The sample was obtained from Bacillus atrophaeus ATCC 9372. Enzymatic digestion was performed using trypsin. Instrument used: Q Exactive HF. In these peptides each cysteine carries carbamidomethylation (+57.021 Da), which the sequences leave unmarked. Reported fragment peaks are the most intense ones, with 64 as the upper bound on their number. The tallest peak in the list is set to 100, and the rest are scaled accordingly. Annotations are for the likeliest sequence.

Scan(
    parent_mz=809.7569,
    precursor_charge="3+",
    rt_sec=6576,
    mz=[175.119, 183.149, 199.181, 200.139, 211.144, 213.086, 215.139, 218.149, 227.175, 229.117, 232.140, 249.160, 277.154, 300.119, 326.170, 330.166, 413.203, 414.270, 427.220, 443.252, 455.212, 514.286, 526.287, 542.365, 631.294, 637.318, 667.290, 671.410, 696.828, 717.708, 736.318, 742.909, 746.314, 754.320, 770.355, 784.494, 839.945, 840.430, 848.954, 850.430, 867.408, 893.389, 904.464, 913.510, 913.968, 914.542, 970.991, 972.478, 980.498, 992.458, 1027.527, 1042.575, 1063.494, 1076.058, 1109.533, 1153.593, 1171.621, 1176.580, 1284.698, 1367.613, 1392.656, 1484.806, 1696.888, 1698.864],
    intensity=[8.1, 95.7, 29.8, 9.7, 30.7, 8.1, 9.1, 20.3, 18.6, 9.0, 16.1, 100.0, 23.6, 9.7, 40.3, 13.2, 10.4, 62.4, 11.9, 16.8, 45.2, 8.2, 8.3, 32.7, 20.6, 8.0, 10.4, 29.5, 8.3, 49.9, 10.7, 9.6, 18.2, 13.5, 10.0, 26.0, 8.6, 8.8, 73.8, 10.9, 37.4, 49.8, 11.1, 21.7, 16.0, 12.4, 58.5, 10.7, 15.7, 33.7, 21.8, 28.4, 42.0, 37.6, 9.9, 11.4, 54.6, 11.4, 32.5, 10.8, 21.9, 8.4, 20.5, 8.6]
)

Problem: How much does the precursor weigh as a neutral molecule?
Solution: Applying (m/z − 1.00728) × 3 yields 2426.249 Da.

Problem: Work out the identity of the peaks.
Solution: 218.15 [y2 +AK], 414.27 [y4 +PV], 542.37 [y5 +K], 671.41 [y6 +E], 784.49 [y7 +I], 1042.58 [y9 +EE], 1171.62 [y10 +E], 1284.70 [y11 +I], 1484.81 [y13 +SL], 742.91 [y13^2], 1696.89 [y15 +PD], 848.95 [y15^2], 970.99 [y17^2 +DE], 1027.53 [y18^2 +I], 1076.06 [y19^2 +P], 717.71 [y19^3], 277.15 [b2 +YL], 200.14 [y2-18], 1153.59 [y10-18], 839.95 [y15-18^2], 840.43 [y15-17^2], 904.46 [y16-18^2], 249.16 [a2], 183.15 [internal LP-28], 199.18 [internal LI-28], 211.14 [internal LP], 213.09 [internal PD], 227.18 [internal LI], 229.12 [internal ID], 300.12 [internal PDS], 326.17 [internal PID], 413.20 [internal PDSL], 443.25 [internal SLIE], 455.21 [internal PIDE], 526.29 [internal PDSLI], 667.29 [internal PIDEPD]

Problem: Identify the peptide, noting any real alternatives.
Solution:
  YLPIDEPDSLIEEEIEKPVAK	confident